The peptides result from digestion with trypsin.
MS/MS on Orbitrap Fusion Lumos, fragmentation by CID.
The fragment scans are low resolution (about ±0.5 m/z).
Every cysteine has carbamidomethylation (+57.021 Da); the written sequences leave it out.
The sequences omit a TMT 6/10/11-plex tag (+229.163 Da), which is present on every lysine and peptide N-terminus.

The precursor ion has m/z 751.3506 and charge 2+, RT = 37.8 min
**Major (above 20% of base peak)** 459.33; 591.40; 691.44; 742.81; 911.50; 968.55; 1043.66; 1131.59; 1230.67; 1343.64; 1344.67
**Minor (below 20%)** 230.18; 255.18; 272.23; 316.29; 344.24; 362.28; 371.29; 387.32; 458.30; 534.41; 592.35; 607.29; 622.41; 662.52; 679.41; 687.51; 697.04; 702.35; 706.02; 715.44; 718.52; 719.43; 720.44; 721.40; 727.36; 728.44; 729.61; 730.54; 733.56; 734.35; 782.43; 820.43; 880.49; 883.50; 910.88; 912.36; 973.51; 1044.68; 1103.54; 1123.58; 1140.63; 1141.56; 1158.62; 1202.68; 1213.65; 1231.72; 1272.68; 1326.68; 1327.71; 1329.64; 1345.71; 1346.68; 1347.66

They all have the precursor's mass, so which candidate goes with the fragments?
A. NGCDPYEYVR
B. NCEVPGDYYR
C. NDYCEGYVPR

Best fit: C

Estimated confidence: confident
Peak assignments:
255.18  y2-NH3
272.23  y2
316.29  a1
344.24  b1
371.29  y3
459.33  b2
534.41  y4
591.40  y5
592.35  y5 M+1
622.41  b3
742.81  prec-H2O²⁺
782.43  b4
880.49  y7
883.50  a5
911.50  b5
912.36  b5 M+1
968.55  b6
1043.66  y8
1044.68  y8 M+1
1103.54  a7
1131.59  b7
1140.63  y9-H2O
1158.62  y9
1202.68  a8
1213.65  b8-NH3
1230.67  b8
1231.72  b8 M+1
1327.71  b9